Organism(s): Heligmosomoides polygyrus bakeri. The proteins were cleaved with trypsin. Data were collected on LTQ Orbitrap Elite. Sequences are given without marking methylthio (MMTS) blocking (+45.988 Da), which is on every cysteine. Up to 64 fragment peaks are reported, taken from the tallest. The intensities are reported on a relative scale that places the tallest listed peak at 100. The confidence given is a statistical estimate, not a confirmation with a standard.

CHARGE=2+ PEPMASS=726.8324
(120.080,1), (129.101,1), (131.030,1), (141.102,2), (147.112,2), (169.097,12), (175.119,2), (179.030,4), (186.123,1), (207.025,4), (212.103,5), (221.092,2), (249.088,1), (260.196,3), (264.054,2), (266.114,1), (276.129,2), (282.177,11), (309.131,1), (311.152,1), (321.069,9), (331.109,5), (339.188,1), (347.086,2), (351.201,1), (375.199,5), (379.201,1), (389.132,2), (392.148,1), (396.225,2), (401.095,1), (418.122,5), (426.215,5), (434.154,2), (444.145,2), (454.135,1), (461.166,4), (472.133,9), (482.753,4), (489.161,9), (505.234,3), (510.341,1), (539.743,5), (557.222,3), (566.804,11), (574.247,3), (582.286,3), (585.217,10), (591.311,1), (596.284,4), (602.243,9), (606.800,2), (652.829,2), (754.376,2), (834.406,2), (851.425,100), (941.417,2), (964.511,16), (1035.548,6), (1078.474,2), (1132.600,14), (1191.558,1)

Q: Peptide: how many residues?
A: 13 residues in total.

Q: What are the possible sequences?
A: GCNPALPYTDVTR
Estimated confidence: 0.99

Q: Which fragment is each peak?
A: int PA-CO = 141.102; int PA = 169.097; y1 = 175.119; a2 = 179.030; b2 = 207.025; int NP = 212.103; b3 = 321.069; int NPAL = 396.225; b4-NH3 = 401.095; b4 = 418.122; y7++ = 426.215; a5 = 461.166; b5-NH3 = 472.133; y8++ = 482.753; b5 = 489.161; y10++ = 566.804; a6 = 574.247; b6-NH3 = 585.217; y5 = 591.311; b6 = 602.243; y6 = 754.376; y7-NH3 = 834.406; y7 = 851.425; y8 = 964.511; y9 = 1035.548; y10 = 1132.600